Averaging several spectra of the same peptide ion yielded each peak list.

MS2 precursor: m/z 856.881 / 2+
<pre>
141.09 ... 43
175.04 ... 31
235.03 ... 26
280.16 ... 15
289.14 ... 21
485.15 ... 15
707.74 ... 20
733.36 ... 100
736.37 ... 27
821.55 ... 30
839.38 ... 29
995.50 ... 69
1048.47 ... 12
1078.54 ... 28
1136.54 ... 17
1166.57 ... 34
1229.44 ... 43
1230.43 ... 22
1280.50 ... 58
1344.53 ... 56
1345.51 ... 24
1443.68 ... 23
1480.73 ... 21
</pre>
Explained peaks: 141.09 a(2), 175.04 y(1), 289.14 y(2), 733.36 y(6), 821.55 y(14)++, 995.50 y(8), 1229.44 y(10), 1230.43 y(10) 13C, 1344.53 y(11), 1345.51 y(11) 13C, 1443.68 y(12)
Top candidate: APTVDSM(ox)FDSQTQNR (confidence 0.99)
Elemental formula: C69H109N21O28S; Theoretical neutral mass: 1711.7472 Da; Cleavages seen: 8 of 14

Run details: organism=Zea mays. Fragmentation was done with HCD. Expect fragment mass errors of up to 0.5 m/z.